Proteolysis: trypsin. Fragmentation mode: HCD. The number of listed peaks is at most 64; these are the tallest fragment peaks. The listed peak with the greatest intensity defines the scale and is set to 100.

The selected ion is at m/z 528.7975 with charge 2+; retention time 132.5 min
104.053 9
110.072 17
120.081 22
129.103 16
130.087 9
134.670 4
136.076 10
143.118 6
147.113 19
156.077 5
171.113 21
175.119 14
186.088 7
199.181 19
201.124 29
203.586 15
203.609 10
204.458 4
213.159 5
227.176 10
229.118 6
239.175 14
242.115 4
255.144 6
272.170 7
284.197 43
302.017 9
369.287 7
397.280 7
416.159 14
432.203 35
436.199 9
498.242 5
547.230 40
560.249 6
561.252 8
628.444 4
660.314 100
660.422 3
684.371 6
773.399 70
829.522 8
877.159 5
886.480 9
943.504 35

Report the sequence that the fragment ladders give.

The neutral mass is 1055.580 Da for the 2+ precursor at m/z 528.7975.

y series, read from the C-terminus, starting from water plus a proton (19.018):
y1 175.119: +156.101 = R
y2 272.170: +97.051 = P
y3 432.203: +160.033 = C(+57.02)
y4 547.230: +115.027 = D
y5 660.314: +113.084 = L/I
y6 773.399: +113.085 = L/I
y7 886.480: +113.081 = L/I
y8 943.504: +57.024 = G
Interval from the last y ion to the full peptide (MH+): 113.08 = L/I

From a start of one proton (1.007), the b ions read from the N-terminal end:
b2 171.113: +170.106 = a gap that could be A + V, or G + L/I
b3 284.197: +113.084 = L/I
b4 397.280: +113.083 = L/I

The peptide in the match is LGLLLDC(cam)PR, at 1055.580 Da by calculation. The masses do not tell L from I, so that choice is not read from the ladders.

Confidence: 0.99
Annotated peaks: 660.31 y(5) | 773.40 y(6) | 284.20 b(3) | 547.23 y(4) | 432.20 y(3) | 943.50 y(8) | 201.12 internal LD-CO | 171.11 b(2) | 199.18 internal LL-CO | 175.12 y(1) | 227.18 internal LL | 886.48 y(7) | 397.28 b(4) | 369.29 a(4) | 272.17 y(2) | 255.14 y(2)-NH3 | 229.12 internal LD | 143.12 a(2)